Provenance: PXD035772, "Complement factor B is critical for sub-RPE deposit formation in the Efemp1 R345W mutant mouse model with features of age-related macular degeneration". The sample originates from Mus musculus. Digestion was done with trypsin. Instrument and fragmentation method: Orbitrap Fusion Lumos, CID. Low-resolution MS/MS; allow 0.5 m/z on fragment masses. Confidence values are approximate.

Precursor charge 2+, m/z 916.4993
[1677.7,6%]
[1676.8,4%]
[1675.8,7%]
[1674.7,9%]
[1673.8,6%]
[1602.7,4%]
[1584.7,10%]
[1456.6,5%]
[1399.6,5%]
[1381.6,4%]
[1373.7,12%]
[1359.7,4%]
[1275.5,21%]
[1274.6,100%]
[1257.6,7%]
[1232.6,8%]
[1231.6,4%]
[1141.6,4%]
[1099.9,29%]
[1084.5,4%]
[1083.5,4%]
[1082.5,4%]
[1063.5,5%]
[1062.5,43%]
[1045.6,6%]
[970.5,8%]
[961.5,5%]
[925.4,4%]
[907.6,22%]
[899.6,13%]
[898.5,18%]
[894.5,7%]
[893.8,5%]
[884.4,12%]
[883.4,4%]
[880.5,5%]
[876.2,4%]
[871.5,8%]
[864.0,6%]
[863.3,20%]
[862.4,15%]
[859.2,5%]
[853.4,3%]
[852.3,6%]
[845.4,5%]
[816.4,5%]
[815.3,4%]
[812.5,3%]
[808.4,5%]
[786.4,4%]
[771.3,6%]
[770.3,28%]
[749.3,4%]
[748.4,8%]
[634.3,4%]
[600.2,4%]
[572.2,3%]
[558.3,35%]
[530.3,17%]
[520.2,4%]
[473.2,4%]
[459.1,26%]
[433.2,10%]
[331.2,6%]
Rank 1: (tmt)-TQVPDTVNGGNSGK(tmt) [99%]
Modifications: a TMT 6/10/11-plex tag on the N-terminus and a TMT 6/10/11-plex tag on K14 | Share of listed intensity explained: 62% | Bond coverage: 12 of 13 | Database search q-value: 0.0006 | Order not fixed by the main ion series: P4-D5
Marked peaks:
ion	m/z
y(2)+	433.2
y(3)+	520.2
y(4)+	634.3
y(6)+	748.4
y(7)+	862.4
y(8)+	961.5
y(9)+	1062.5
y(11)+	1274.6
y(12)+	1373.7
b(1)+	331.2
b(2)+	459.1
b(3)+	558.3
b(5)+	770.3
b(6)+	871.5
b(7)+	970.5
b(8)+	1084.5
b(9)+	1141.6
b(12)+	1399.6
b(13)+	1456.6
y(7)-NH3+	845.4
y(11)-NH3+	1257.6
b(12)-H2O+	1381.6
a(3)+	530.3
p-H2O++	907.6
y(6)+ M+1	749.3
b(5)+ M+1	771.3
y(9)+ M+1	1063.5
y(11)+ M+1	1275.5